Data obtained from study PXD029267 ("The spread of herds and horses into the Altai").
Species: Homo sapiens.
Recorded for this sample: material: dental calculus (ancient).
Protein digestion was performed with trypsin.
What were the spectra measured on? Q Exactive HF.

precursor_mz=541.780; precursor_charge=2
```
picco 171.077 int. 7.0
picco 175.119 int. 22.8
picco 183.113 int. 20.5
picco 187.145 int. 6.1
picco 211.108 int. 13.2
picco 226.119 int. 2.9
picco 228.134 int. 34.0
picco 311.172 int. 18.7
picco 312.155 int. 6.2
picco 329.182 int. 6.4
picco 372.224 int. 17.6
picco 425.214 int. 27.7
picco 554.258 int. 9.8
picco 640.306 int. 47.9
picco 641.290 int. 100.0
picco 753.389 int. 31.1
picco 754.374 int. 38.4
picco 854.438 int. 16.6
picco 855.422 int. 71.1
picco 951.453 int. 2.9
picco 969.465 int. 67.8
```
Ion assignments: y1+ 175.12, y3+ 425.21, y4+ 554.26, y5+ 641.29, y6+ 754.37, y7+ 855.42, y8+ 969.47, b2+ 228.13, b3+ 329.18, y8-H2O+ 951.45, b2-NH3+ 211.11, b3-H2O+ 311.17, b3-NH3+ 312.16
Best hit: LNTLSQ(+0.98)YSR
Est. probability: 0.99
Elemental formula: C46H75N13O17; Theoretical neutral mass: 1081.5404 Da; Explained intensity: 74%; Cleavages seen: 7 of 8; Protein match: Ameloblastin (AMBN, Q9NP70); Residues: 56-64; Measured neutral mass: 1081.545 Da